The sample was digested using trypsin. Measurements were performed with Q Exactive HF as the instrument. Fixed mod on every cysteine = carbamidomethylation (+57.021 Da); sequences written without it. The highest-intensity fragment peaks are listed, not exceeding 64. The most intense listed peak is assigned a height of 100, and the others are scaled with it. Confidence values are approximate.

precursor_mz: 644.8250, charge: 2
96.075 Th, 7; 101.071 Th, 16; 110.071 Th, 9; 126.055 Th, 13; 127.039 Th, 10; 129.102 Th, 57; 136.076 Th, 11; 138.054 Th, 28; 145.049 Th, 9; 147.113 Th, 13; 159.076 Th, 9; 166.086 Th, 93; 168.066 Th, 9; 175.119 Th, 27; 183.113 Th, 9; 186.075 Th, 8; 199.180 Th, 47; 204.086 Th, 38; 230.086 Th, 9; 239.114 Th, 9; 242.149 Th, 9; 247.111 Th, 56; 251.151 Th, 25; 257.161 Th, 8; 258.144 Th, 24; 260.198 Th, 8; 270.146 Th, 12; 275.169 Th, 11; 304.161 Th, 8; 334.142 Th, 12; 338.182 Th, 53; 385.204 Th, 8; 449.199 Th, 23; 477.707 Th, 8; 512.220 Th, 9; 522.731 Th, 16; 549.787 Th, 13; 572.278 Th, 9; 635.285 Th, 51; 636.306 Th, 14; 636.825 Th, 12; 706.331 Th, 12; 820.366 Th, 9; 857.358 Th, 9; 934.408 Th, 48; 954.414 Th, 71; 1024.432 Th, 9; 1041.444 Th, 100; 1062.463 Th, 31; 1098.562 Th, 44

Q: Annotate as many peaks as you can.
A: y1 = 175.119; y3 = 449.199; y5 = 635.285; y6 = 706.331; y7 = 820.366; y8 = 934.408; y9 = 1062.463; y9-H2O(2+) = 522.731; a2 = 199.180; precursor-NH3(2+) = 636.306; int ASV = 258.144; imm Q = 101.071

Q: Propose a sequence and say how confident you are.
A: LIQNNASVNCR, probability 99%
Probably mixed in: VM[Oxidation]SPSTSEDYR, 2+, precursor 644.28. Ions: b2 = 247.111; b3 = 334.142; y2 = 338.182; y7 = 857.358; y8 = 954.414; y9 = 1041.444